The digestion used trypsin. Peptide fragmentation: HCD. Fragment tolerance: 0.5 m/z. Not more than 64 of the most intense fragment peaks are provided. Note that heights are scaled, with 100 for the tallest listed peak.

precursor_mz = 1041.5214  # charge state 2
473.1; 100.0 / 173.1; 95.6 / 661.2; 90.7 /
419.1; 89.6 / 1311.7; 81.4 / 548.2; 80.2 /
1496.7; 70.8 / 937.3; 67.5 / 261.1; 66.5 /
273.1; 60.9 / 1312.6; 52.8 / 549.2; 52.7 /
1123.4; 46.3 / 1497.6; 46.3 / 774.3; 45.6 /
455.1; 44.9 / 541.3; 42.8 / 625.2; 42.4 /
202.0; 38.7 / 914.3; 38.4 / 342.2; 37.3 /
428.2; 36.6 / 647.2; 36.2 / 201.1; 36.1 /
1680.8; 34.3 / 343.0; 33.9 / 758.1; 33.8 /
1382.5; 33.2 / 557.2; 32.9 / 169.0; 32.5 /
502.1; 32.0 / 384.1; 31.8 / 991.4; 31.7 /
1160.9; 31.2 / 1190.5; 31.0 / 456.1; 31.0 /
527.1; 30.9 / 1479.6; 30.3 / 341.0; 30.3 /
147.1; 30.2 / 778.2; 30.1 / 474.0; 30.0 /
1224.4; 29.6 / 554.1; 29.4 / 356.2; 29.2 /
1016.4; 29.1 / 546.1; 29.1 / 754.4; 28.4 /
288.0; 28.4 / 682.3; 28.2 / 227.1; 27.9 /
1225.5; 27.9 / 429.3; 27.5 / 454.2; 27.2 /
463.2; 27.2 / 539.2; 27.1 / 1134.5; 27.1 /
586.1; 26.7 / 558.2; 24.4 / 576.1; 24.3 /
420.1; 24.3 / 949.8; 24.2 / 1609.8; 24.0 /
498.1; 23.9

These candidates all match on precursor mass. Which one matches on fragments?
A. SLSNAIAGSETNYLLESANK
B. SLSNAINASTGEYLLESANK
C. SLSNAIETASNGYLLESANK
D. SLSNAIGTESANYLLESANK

SLSNAINASTGEYLLESANK, labeled B.

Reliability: 99%
Annotated peaks: 473.1 is b5; 173.1 is a2; 661.2 is y6; 419.1 is y4; 1311.7 is y12; 548.2 is y5; 1496.7 is y14; 937.3 is y8; 261.1 is y2; 1312.6 is y12 M+1; 1123.4 is y10; 1497.6 is y14 M+1; 774.3 is y7; 455.1 is b5-18; 201.1 is b2; 1680.8 is y16; 1382.5 is y13; 384.1 is b4-18; 147.1 is y1; 474.0 is b5 M+1; 1224.4 is y11; 1016.4 is b11; 754.4 is b8-17; 288.0 is b3; 682.3 is b7-18; 1225.5 is y11 M+1; 586.1 is b6; 420.1 is y4 M+1; 1609.8 is y15